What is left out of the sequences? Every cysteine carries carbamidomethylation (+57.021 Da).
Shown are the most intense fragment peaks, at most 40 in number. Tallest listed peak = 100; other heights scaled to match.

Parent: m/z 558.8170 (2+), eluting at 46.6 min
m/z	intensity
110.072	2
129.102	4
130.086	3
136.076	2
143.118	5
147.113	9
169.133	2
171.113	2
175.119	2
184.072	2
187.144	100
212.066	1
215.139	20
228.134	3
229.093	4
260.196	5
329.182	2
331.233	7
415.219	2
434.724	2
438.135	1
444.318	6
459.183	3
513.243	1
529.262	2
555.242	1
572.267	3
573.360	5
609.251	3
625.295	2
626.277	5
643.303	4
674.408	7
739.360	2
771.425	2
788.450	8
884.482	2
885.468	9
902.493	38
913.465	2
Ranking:
1) TLNNTELAIK (0.99)
Modified residues: none
Formula: C48H85N13O17
Mass error: +0.7 ppm
Share of listed intensity explained: 84%
Backbone bonds with an ion: 8 of 9
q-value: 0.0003
Source protein: Clathrin heavy chain (A0A0F7SQW9)
Protein positions: 340-349
Taxon: Phaffia rhodozyma
Stretches of unproven order: T1-L2
Fragment ions: 129.10 y1-H2O, 130.09 y1-NH3, 147.11 y1, 187.14 a2, 215.14 b2, 228.13 LN internal, 229.09 NN internal, 260.20 y2, 329.18 b3, 331.23 y3, 415.22 TELA internal, 444.32 y4, 459.18 NNTE internal, 573.36 y5, 674.41 y6, 771.43 y7-NH3, 788.45 y7, 884.48 y8-H2O, 885.47 y8-NH3, 902.49 y8

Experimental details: The material is from Phaffia rhodozyma. Sample details: strain: CBS 6938; material: cells; time: 12 h culture; extract: K-ε-GG ubiquitin remnant peptide enrichment. The peptides result from digestion with trypsin. Acquisition details: instrument Q Exactive HF-X, fragmentation HCD.